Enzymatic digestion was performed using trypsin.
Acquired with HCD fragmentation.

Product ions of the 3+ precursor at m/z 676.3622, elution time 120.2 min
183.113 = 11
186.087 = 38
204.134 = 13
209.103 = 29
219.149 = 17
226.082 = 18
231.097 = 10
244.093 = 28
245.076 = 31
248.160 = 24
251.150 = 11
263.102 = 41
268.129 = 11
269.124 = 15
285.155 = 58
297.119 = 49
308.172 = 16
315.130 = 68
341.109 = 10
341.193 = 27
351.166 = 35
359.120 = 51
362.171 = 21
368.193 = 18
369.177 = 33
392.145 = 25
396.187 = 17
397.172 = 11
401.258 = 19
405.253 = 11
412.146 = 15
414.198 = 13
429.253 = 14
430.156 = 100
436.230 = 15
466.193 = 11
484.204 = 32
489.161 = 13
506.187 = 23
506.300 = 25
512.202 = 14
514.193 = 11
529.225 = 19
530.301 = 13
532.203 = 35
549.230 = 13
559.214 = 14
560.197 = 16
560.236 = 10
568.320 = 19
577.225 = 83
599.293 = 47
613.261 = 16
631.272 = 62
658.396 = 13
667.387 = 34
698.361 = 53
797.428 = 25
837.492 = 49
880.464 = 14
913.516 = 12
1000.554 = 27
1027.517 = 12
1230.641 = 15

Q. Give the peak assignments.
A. 698.361 is b6+; 837.492 is y8+; 599.293 is b5+; 667.387 is y6+; 209.103 is b2+; 1000.554 is y9+; 341.193 is y3+; 797.428 is b7+; 568.320 is y5+; 308.172 is b3+; 1230.641 is y11+; 436.230 is b4+; 880.464 is b8-H2O+; 204.134 is y2+; 1027.517 is b9+

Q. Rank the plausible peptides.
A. AHVQYVVTEYGIVNLHGK, high, 99%

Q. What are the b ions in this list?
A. b2, b3, b4, b5, b6, b7 and b9.